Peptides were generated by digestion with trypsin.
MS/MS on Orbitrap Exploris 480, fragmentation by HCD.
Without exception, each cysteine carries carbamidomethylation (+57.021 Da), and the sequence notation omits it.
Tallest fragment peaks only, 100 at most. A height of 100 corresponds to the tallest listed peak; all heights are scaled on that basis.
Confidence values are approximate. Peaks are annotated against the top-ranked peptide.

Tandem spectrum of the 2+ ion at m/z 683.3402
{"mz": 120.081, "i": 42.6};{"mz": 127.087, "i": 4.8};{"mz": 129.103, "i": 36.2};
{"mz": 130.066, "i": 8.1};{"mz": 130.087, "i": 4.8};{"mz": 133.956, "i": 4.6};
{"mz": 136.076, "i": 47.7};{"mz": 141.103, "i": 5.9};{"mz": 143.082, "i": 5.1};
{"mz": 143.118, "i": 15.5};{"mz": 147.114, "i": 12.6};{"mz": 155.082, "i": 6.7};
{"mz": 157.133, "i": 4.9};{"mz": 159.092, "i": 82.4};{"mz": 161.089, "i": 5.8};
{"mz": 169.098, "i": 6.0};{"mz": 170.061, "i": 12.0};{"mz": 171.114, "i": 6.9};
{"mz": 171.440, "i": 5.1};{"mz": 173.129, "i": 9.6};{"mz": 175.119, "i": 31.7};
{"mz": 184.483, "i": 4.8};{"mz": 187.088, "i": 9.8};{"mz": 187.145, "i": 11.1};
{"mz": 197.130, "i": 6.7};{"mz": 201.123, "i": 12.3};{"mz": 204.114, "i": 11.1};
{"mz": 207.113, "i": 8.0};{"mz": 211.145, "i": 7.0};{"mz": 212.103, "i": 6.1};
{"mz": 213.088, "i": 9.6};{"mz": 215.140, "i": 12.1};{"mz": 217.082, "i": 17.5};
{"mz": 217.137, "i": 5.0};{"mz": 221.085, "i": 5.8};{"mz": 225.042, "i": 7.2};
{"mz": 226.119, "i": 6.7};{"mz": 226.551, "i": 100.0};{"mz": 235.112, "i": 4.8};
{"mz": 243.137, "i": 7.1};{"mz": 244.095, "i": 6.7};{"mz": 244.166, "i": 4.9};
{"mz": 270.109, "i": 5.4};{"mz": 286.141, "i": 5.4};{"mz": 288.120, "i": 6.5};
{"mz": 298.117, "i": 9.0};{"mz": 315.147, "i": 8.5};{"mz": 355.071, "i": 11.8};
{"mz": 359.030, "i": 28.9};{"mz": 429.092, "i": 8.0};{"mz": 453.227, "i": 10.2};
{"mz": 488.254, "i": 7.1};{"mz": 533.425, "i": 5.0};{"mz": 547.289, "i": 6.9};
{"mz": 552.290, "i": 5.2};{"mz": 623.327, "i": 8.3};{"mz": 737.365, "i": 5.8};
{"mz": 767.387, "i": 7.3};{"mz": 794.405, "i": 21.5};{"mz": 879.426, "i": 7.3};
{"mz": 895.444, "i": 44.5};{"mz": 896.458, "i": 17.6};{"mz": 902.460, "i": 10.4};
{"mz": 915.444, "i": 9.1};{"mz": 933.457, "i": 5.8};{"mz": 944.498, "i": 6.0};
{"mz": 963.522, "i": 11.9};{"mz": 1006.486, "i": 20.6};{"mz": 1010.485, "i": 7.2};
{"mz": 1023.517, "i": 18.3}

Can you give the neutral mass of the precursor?
The expression (m/z − 1.00728) × 2 evaluates to 1364.666 Da.

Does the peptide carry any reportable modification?
The answer is no.

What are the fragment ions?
{"y(1) +R": 175.119, "y(3) +FM": 453.227, "y(4) +V": 552.290, "y(5) +A": 623.327, "y(6) +N": 737.365, "y(7) +G": 794.405, "y(8) +T": 895.444, "y(9) +Q": 1023.517, "y(9)-NH3": 1006.486, "a(2)": 129.103, "imm(F)": 120.081, "imm(W)": 159.092}

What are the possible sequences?
GVWQTGNAVFMR [high, 99%]

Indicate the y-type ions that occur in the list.
y1, y3, y4, y5, y6, y7, y8 and y9.

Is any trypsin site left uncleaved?
Missed sites: 0.

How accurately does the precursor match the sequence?
We calculate m/z 683.3402, so the error is -0.1 ppm.